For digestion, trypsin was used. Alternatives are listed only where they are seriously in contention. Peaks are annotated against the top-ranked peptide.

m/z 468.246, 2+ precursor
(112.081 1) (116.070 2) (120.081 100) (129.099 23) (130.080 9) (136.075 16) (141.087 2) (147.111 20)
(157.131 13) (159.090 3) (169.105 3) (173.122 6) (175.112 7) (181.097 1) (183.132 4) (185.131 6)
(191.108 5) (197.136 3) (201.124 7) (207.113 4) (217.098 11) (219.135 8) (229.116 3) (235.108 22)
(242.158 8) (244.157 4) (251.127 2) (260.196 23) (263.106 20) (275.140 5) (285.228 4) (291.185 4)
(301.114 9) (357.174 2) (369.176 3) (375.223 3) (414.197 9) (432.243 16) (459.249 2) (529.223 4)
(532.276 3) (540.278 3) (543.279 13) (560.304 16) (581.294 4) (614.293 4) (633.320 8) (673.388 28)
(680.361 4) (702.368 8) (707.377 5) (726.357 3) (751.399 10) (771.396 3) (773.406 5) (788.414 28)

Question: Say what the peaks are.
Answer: y1 147.111, y2 260.196, y3 375.223, y4 432.243, y5 560.304, y6 673.388, y7 788.414, b2 263.106, y5-NH3 543.279, y7-NH3 771.396, a2 235.108, internal-DI-CO 201.124, internal-DI 229.116, internal-QGD 301.114, internal-DIQ 357.174, internal-DIQG 414.197, F immonium 120.081

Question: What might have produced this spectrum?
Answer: FDIQGDIK
Certainty: 0.99

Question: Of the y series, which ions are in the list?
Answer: y1, y2, y3, y4, y5, y6 and y7.

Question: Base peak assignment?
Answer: The peak at m/z 120.081 is F immonium: the immonium ion of phenylalanine.